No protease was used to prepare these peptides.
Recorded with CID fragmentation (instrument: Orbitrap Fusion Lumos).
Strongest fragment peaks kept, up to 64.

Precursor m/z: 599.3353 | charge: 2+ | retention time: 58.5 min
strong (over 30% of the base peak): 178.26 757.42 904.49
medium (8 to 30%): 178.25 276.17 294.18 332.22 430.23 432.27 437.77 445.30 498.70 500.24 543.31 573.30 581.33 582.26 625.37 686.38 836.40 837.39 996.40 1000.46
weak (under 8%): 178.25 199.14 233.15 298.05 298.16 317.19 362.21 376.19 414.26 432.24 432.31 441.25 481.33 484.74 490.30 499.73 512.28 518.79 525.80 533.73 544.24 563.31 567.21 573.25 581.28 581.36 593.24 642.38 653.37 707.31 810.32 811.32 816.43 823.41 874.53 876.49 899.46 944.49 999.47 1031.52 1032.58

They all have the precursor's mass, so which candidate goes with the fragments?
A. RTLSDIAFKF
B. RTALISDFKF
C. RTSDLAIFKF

Choose A, RTLSDIAFKF.

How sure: confident, 99%
Peak identities: 276.17 [y2-H2O], 294.18 [y2], 441.25 [y3], 512.28 [y4], 573.30 [b5], 625.37 [y5], 686.38 [b6], 757.42 [b7], 876.49 [a8], 904.49 [b8], 1032.58 [b9]